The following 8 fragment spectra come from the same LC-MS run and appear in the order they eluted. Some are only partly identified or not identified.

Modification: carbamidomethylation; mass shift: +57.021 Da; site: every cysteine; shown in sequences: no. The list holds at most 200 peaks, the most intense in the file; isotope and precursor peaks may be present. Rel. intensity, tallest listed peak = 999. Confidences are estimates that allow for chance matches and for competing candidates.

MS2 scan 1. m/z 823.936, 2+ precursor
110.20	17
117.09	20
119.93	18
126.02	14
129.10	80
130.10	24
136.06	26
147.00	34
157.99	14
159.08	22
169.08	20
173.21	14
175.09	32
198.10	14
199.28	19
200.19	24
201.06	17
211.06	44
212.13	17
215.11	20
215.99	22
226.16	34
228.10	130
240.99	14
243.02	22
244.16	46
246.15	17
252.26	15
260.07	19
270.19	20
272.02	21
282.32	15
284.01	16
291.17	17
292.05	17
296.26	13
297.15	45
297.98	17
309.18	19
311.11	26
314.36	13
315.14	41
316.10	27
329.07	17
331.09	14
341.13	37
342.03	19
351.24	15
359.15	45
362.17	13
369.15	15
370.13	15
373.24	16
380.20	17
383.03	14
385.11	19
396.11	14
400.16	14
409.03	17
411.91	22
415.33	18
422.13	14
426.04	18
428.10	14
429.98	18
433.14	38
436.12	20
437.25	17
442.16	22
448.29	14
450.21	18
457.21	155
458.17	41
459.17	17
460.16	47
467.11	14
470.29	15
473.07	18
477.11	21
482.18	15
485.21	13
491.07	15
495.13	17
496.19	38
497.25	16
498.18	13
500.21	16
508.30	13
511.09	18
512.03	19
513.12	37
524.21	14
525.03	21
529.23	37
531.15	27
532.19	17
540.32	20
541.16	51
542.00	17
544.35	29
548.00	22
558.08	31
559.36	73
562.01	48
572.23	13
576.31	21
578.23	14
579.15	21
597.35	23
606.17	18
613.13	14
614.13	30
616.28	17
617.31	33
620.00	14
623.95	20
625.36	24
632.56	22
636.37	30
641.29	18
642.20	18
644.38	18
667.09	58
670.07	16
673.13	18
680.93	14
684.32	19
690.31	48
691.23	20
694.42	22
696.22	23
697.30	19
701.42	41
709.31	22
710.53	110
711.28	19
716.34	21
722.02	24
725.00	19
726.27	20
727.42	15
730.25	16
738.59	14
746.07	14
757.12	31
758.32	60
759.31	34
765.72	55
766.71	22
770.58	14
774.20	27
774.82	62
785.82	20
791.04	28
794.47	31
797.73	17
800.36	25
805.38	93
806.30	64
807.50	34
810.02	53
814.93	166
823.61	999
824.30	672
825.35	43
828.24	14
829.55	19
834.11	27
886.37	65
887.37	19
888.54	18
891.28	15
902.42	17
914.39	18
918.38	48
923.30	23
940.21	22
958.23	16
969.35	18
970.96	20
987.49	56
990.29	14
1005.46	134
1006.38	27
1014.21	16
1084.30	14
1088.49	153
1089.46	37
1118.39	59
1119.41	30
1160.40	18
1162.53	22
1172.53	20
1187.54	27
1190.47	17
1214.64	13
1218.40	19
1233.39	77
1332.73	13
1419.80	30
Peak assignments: 147.00 is y1 +K | 246.15 is y2 +V | 457.21 is y4 +PN | 758.32 is y7 +SIT | 886.37 is y9 +GA | 987.49 is y10 +T | 1088.49 is y11 +T | 1187.54 is y12 +V | 244.16 is b2 +DK | 359.15 is b3 +D | 460.16 is b4 +T | 559.36 is b5 +V | 1190.47 is b12 | 129.10 is y1-H2O | 228.10 is y2-H2O | 485.21 is y10-H2O++ | 341.13 is b3-H2O | 442.16 is b4-H2O | 541.16 is b5-H2O | 1172.53 is b12-H2O | 215.99 is a2 | 331.09 is a3 | 814.93 is precursor-H2O++ | 458.17 is y4 13C | 542.00 is b5-H2O 13C | 759.31 is y7 13C | 887.37 is y9 13C
Best match: DKDTVTTGASITPNVK (almost certain)
Chemical formula: C69H119N19O27

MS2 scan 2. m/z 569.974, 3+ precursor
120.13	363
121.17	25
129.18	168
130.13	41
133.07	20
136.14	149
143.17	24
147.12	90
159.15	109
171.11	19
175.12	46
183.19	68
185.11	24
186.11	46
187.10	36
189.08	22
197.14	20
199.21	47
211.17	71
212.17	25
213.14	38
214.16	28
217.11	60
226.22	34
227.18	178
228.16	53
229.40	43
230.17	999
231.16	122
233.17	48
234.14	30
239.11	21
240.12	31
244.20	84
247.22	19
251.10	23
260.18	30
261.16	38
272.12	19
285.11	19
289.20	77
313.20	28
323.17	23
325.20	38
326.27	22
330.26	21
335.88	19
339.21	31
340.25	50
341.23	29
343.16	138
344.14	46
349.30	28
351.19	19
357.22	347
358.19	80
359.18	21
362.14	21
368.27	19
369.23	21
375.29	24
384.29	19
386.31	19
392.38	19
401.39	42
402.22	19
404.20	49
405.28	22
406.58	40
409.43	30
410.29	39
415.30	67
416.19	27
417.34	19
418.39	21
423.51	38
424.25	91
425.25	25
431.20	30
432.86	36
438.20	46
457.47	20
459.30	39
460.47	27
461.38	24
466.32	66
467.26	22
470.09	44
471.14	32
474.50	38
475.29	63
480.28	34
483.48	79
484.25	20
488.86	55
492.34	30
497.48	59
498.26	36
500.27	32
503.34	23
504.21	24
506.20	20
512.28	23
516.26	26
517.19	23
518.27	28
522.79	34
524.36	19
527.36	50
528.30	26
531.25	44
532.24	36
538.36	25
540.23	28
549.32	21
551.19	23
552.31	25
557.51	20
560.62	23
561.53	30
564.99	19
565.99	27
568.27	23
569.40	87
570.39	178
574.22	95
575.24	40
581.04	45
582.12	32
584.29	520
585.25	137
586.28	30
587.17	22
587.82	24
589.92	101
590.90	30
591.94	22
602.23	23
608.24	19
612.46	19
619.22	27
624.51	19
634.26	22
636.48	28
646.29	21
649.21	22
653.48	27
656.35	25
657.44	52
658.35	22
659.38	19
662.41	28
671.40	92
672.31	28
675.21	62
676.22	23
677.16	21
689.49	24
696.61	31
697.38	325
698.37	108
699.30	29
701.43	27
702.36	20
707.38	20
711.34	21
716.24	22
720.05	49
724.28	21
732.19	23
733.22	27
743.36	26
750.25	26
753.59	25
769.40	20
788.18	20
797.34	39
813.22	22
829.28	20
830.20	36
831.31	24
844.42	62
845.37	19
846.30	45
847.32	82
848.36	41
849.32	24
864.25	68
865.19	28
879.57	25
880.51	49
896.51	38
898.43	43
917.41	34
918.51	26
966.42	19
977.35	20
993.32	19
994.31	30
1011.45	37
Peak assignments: 147.12 is y1 +K | 260.18 is y2 +L | 357.22 is y3 +P | 584.29 is y6 +GGL | 697.38 is y7 +L | 549.32 is b4 | 750.25 is b6 +SN | 1011.45 is b8 +NF | 847.32 is b7-NH3 | 129.18 is b2++ or y1-H2O | 120.13 is imm F | 136.14 is imm Y | 585.25 is y6 13C | 698.37 is y7 13C | 848.36 is b7-NH3 13C
Best match: QKEYSNNFLGGLPLK (almost certain)
Chemical formula: C78H122N20O23

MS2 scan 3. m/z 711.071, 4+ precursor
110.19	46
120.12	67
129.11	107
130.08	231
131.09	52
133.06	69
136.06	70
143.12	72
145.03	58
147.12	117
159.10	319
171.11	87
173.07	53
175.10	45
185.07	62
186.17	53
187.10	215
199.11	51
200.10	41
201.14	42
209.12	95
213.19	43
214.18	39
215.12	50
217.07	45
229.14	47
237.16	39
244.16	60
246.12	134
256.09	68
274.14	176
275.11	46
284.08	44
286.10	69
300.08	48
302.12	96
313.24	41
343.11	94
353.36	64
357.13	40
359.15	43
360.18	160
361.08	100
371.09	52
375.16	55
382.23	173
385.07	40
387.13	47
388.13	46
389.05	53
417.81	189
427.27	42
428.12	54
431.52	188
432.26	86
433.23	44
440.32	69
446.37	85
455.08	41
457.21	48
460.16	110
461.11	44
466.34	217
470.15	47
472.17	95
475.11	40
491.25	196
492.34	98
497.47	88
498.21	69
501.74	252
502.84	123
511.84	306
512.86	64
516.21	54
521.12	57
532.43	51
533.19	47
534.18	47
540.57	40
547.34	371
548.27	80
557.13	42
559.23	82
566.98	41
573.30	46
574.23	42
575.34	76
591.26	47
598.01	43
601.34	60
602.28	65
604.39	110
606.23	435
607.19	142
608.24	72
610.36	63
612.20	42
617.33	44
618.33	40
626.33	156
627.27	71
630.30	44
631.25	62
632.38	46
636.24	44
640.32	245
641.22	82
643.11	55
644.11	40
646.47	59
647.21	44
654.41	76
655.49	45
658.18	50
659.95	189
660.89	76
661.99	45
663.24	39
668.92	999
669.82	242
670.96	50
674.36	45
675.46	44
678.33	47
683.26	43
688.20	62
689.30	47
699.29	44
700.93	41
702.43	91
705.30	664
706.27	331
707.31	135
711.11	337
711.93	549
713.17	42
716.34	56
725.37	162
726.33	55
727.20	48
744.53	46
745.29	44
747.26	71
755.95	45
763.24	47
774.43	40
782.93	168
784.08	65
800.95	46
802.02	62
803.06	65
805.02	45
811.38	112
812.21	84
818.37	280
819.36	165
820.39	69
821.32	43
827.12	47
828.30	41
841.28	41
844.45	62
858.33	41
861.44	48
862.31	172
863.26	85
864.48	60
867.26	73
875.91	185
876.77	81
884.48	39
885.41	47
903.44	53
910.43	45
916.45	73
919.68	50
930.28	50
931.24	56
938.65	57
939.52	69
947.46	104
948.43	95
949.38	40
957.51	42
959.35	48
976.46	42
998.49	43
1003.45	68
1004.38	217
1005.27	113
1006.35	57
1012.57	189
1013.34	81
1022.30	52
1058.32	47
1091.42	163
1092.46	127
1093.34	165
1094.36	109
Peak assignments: 147.12 is y1 +K | 246.12 is y2 +V | 360.18 is y3 +N | 491.25 is y4 +M | 606.23 is y5 +D | 705.30 is y6 +V | 818.37 is y7 +I | 947.46 is y8 +E | 1091.42 is y10 +SG | 209.12 is b2 +HA | 534.18 is b5 +SHT | 591.26 is b6 +G | 763.24 is b8 +DG | 382.23 is b8++ | 862.31 is b9 +V | 511.84 is b10++ +C | 1093.34 is b11 +A | 547.34 is b11++ | 640.32 is b12++ +W | 668.92 is b13++ +G | 725.37 is b14++ +I | 782.93 is b15++ +D | 811.38 is b16++ +G | 875.91 is b17++ +E | 1012.57 is b20++ +SGE | 130.08 is y1-NH3 | 343.11 is y3-NH3 | 659.95 is b13-H2O++ | 1004.38 is y9 or b10-H2O | 159.10 is imm W | 607.19 is y5 13C | 819.36 is y7 13C | 863.26 is b9 13C | 1092.46 is y10 13C | 1094.36 is b11 13C
Best match: HASHTGDGVCAWGIDGESGEIVDMNVK (almost certain)
Chemical formula: C118H181N35O43S2

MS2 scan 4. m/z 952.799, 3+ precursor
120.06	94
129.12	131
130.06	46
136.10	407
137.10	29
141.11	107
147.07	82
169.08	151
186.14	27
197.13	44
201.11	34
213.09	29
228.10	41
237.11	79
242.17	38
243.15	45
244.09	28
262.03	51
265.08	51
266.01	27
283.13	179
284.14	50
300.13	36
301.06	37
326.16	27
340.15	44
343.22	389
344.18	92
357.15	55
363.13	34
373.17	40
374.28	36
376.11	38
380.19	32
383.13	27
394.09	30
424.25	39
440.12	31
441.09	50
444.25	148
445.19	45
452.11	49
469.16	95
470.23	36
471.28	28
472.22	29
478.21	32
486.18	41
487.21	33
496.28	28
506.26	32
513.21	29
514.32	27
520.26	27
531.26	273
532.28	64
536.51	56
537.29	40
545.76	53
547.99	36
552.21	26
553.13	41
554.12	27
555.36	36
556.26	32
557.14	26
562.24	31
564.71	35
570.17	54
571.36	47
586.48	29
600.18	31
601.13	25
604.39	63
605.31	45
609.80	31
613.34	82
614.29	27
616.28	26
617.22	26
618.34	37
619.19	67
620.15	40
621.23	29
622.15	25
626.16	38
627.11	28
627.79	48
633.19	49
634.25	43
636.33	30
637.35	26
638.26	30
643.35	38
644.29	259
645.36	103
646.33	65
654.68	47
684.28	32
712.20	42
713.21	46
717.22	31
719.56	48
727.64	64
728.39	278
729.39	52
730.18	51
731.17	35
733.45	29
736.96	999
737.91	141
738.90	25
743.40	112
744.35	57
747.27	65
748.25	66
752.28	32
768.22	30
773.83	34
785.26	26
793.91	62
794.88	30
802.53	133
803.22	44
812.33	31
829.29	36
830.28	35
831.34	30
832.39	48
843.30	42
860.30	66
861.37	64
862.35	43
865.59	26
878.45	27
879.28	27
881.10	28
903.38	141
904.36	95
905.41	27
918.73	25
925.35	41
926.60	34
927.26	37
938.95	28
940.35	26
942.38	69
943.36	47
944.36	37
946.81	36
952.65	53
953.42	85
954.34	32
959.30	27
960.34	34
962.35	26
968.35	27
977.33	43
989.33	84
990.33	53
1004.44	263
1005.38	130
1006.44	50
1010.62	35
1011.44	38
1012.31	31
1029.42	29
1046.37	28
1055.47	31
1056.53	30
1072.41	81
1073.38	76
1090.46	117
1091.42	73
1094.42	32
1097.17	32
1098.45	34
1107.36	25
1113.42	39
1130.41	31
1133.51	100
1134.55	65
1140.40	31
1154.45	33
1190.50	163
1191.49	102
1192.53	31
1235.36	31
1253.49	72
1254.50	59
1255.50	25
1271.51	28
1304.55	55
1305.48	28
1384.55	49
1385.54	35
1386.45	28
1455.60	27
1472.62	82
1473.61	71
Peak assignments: 147.07 is y1 +K | 343.22 is y3 +PV | 444.25 is y4 +T | 531.26 is y5 +S | 644.29 is y6 +I | 743.40 is y7 +V | 903.38 is y8 +C | 1004.44 is y9 +T | 1133.51 is y10 +E | 1190.50 is y11 +G | 1304.55 is y12 +N | 1472.62 is y14 +PA | 736.96 is y14++ | 802.53 is y15++ +M | 242.17 is b2 +IK | 357.15 is b3 +D | 486.18 is b4 +E | 633.19 is b5 +F | 747.27 is b6 +N | 860.30 is b7 +L | 989.33 is b8 +E | 1090.46 is b9 +T | 1253.49 is b10 +Y | 1384.55 is b11 +M | 129.12 is y1-H2O | 469.16 is b4-NH3 | 1072.41 is b9-H2O | 120.06 is imm F | 136.10 is imm Y | 445.19 is y4 13C | 470.23 is b4-NH3 13C | 532.28 is y5 13C | 645.36 is y6 13C | 744.35 is y7 13C | 904.36 is y8 13C | 990.33 is b8 13C | 1005.38 is y9 13C | 1091.42 is b9 13C | 1134.55 is y10 13C | 1191.49 is y11 13C | 1254.50 is b10 13C | 1305.48 is y12 13C | 1385.54 is b11 13C | 1473.61 is y14 13C
Best match: IKDEFNLETYMPANGETCVISTPVK (almost certain)
Chemical formula: C125H198N30O42S2

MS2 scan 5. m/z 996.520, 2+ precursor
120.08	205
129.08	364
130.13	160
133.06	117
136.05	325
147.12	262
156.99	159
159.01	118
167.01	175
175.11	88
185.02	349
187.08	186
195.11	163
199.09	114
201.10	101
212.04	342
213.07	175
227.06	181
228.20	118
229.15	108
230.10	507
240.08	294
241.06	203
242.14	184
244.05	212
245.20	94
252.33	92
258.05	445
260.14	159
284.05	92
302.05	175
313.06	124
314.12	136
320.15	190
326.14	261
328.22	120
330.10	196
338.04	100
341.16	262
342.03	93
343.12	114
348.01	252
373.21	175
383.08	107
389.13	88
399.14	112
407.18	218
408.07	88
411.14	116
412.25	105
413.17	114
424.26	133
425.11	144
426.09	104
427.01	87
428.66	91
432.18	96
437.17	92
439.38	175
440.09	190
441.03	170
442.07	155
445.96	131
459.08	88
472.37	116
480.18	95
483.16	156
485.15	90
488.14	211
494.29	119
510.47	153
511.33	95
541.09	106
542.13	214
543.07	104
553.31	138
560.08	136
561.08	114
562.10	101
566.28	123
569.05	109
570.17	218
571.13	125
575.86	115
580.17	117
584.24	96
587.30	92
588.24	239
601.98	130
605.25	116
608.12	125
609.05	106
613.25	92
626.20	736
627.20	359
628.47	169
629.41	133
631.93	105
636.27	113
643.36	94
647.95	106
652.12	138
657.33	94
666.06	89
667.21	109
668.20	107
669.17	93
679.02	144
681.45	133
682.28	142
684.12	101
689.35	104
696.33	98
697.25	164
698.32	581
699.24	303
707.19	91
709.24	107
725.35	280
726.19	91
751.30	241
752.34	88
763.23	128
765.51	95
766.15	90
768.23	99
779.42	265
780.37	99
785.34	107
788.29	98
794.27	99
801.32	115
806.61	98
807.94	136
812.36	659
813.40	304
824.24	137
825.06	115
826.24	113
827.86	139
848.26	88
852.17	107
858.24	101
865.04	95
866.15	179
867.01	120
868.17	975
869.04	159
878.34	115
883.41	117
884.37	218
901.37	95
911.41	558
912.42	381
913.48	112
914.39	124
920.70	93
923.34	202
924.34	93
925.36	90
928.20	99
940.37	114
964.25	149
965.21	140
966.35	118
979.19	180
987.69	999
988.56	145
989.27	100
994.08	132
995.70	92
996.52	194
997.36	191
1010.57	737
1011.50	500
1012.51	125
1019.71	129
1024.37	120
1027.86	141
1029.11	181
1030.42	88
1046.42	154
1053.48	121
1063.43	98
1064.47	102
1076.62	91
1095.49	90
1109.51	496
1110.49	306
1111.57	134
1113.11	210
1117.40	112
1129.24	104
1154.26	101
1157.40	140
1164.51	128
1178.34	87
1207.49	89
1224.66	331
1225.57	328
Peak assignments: 260.14 is y2 +LK | 373.21 is y3 +L | 488.14 is y4 +D | 698.32 is y6 +PI | 812.36 is y7 +N | 911.41 is y8 +V | 1010.57 is y9 +V | 1109.51 is y10 +V | 1224.66 is y11 +D | 868.17 is y15++ | 258.05 is b2 +QE | 442.07 is b4 +PS | 768.23 is b6 +YY | 129.08 is y1-H2O | 338.04 is b3-NH3 | 425.11 is b4-NH3 | 964.25 is b8-H2O | 230.10 is a2 | 987.69 is precursor-H2O++ | 136.05 is imm Y | 699.24 is y6 13C | 813.40 is y7 13C | 912.42 is y8 13C | 1011.50 is y9 13C | 1110.49 is y10 13C
Best match: QEPSYYDVVVNPIDLLK (almost certain)
Chemical formula: C92H142N20O29

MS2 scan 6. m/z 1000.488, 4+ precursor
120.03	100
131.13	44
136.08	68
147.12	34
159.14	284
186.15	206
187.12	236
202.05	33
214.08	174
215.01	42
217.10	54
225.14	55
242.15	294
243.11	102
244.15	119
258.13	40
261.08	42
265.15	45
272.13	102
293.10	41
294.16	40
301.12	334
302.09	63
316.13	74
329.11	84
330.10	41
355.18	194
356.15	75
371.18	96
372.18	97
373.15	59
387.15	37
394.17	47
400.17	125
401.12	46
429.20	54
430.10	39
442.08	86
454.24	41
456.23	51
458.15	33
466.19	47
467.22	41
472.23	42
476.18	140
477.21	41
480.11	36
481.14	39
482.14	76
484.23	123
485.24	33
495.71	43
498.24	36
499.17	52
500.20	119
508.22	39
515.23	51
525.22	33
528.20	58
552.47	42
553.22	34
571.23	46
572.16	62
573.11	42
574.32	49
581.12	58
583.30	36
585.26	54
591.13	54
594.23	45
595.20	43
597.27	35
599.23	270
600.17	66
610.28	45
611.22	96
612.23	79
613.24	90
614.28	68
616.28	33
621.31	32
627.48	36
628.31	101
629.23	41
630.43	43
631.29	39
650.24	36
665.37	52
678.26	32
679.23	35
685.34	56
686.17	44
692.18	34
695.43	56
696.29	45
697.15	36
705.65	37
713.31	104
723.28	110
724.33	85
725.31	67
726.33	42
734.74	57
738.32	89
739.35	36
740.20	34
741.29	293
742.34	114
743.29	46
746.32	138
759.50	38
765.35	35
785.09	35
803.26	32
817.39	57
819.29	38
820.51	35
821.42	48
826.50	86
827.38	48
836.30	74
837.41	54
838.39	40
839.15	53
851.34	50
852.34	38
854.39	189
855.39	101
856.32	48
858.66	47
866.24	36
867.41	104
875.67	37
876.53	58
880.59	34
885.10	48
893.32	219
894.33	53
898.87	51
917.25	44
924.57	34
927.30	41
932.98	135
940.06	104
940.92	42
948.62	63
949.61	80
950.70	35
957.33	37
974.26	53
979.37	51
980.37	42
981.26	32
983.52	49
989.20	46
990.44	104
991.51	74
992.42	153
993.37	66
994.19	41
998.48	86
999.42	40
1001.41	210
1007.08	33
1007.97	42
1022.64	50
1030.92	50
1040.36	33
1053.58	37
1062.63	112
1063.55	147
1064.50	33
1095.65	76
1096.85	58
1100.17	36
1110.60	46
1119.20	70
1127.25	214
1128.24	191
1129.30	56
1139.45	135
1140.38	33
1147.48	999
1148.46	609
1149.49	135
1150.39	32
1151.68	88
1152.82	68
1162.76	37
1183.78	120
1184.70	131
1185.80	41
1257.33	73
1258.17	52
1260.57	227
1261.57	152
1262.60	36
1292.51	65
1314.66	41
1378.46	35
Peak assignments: 147.12 is y1 +K | 572.16 is y4 +FMM(ox) | 893.32 is y7 +HAI | 990.44 is y8 +P | 998.48 is y17++ | 1062.63 is y18++ +E | 1127.25 is y19++ +E | 1183.78 is y20++ +L | 187.12 is b2 +SV | 301.12 is b3 +N | 400.17 is b4 +V | 515.23 is b5 +D | 817.39 is b8 +TSN | 738.32 is y6-H2O | 599.23 is b6-NH3 | 159.14 is a2 | 372.18 is a4 | 120.03 is imm F | 136.08 is imm Y | 401.12 is b4 13C | 600.17 is b6-NH3 13C | 894.33 is y7 13C | 991.51 is y8 13C
Best match: SVNVDTSNYTYELFLEEVQQTAHVQLPHAIFMM(ox)K (about even) / SVNVDTSNYTYELFLEEVQQTAHVQLPHAIFM(ox)MK (about even)

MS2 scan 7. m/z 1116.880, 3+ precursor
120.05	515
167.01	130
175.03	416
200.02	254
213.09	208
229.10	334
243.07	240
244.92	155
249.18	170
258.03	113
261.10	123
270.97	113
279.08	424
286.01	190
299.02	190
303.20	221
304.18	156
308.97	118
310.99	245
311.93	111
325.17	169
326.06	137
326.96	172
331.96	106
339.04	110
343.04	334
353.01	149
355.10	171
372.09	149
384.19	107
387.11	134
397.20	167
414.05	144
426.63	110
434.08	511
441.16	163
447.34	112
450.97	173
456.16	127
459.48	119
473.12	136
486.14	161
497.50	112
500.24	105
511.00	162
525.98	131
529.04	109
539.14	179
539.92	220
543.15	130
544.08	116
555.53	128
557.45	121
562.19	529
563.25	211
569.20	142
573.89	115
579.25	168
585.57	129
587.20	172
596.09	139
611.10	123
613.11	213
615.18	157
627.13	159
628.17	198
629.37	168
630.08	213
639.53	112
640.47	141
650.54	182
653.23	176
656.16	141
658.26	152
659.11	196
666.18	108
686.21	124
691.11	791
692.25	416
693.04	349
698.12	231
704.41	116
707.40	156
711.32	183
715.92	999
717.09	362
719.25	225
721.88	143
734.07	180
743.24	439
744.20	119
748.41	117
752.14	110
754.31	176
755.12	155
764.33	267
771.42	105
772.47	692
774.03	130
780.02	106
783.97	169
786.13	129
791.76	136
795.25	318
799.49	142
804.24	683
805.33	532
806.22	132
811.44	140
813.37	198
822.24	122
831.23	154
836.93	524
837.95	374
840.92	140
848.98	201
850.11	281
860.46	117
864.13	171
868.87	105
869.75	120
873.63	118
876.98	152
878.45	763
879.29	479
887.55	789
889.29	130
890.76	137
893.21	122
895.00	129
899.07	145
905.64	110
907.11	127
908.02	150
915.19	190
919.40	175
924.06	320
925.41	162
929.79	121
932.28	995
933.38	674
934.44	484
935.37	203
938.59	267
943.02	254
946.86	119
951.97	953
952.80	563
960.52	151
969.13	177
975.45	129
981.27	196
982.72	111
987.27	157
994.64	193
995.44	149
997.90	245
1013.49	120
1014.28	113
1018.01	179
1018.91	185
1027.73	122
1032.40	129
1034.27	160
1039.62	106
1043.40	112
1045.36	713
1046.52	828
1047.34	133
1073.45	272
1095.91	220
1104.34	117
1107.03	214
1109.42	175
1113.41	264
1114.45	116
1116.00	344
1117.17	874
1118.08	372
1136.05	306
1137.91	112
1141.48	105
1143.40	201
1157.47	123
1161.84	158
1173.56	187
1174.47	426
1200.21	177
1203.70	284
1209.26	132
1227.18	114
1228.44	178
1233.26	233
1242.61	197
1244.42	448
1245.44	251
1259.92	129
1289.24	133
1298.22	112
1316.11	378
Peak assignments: 175.03 is y1 +R | 434.08 is y3 +MQ | 562.19 is y4 +Q | 691.11 is y5 +E | 804.24 is y6 +I | 932.28 is y7 +Q | 1045.36 is y8 +I | 1244.42 is y10 +AQ | 258.03 is b3 +LGS | 486.14 is b5 +ID | 981.27 is b10 | 772.47 is b15++ | 836.93 is b16++ +E | 887.55 is b17++ +T | 286.01 is y2-NH3 | 539.14 is b6-H2O | 743.24 is b8-H2O | 878.45 is b17-H2O++ | 951.97 is b18-H2O++ | 120.05 is imm F | 563.25 is y4 13C | 692.25 is y5 13C | 744.20 is b8-H2O 13C | 933.38 is y7 13C | 1245.44 is y10 13C
Best match: LGSIDAGM(ox)YGTSNFLETFLAAQIQIEQMQR (highly likely)
Chemical formula: C146H230N38O48S2

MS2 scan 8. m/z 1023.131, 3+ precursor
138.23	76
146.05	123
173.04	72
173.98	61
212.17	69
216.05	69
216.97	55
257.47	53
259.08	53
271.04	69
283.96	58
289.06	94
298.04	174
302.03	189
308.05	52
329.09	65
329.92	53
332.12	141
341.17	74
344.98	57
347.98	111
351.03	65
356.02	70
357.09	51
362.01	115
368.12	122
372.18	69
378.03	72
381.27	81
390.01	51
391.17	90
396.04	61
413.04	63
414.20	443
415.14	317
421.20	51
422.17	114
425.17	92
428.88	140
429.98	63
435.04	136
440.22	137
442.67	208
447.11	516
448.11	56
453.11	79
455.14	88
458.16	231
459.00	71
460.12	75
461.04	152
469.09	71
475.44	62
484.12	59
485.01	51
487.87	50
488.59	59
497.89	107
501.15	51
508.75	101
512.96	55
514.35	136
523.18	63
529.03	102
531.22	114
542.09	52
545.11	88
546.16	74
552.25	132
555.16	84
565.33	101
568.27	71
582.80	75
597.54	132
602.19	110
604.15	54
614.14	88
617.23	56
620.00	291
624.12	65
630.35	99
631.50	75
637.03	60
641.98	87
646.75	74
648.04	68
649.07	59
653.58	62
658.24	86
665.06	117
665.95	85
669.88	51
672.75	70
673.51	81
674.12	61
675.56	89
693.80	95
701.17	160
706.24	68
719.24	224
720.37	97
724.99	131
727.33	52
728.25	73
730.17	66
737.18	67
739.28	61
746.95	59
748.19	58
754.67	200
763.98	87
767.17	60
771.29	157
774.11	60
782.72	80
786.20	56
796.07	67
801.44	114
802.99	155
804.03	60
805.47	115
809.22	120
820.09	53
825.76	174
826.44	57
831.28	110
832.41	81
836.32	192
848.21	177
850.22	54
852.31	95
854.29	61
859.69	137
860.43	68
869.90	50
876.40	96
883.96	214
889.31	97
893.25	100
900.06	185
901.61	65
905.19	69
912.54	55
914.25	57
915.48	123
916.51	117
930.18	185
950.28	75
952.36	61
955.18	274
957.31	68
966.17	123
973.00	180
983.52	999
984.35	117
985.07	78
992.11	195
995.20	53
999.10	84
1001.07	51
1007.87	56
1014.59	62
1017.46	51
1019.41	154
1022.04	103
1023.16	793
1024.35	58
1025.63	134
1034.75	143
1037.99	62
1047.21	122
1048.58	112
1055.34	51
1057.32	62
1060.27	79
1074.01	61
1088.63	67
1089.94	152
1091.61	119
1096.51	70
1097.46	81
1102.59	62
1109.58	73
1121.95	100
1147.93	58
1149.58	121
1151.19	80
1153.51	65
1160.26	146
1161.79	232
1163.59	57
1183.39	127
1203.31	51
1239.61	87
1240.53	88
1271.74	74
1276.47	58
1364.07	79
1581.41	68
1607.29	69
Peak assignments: 414.20 is y4 | 501.15 is y5 +S | 602.19 is y6 +T | 836.32 is y8 +SF | 983.52 is y9 +F | 1096.51 is y10 +L | 1183.39 is y11 +S | 1240.53 is y12 +G | 771.29 is y15++ +STL | 289.06 is b2 +(ac)-MD | 390.01 is b3 +T | 620.00 is b5 +DD | 719.24 is b6 +V | 848.21 is b7 +E | 763.98 is b14++ | 1160.26 is b22++ | 271.04 is b2-H2O | 701.17 is b6-H2O | 146.05 is a1 | 362.01 is a3 | 720.37 is b6 13C | 984.35 is y9 13C
Best match: (ac)-MDTDDVESNTSSAMSTLGSLFSFTSPAVK (highly likely)
Chemical formula: C129H203N31O51S2

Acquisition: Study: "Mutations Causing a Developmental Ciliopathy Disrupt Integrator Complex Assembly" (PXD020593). The study's record names Drosophila melanogaster and Homo sapiens. Conditions of this sample: strain: S2. The proteins had been digested by trypsin. Acquired on Orbitrap Fusion. Fragment tolerance: 0.5 m/z.